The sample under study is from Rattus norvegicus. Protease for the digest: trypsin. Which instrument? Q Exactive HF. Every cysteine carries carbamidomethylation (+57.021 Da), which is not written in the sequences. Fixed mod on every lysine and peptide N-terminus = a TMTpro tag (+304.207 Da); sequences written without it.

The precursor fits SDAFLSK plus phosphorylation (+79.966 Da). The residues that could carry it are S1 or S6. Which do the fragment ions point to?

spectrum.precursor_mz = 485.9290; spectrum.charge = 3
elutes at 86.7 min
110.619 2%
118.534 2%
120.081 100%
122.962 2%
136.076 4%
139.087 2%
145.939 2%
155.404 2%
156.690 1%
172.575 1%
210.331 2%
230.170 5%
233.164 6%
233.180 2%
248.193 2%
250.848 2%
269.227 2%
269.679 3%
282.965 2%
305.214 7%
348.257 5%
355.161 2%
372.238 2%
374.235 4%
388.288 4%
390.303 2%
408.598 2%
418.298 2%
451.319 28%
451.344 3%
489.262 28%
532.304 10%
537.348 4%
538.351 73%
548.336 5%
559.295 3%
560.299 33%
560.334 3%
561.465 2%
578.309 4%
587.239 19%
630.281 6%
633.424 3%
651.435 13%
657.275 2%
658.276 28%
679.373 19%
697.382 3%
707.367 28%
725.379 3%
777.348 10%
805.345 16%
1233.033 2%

Fits S1, not S6: y(2) at 538.351, b(2) at 587.239 and b(3) at 658.276. The residue carrying it is S1: S[Phospho]DAFLSK.

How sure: almost certain
Ion assignments: y(1) at 451.319 | y(2) at 538.351 | y(2)++ at 269.679 | y(3) at 651.435 | b(2) at 587.239 | b(3) at 658.276 | b(4) at 805.345 | y(3)-H2O at 633.424 | b(2)-H3PO4 at 489.262 | b(3)-H3PO4 at 560.299 | b(4)-H3PO4 at 707.367 | a(3) at 630.281 | a(4) at 777.348 | immonium F at 120.081 | whole tag at 305.214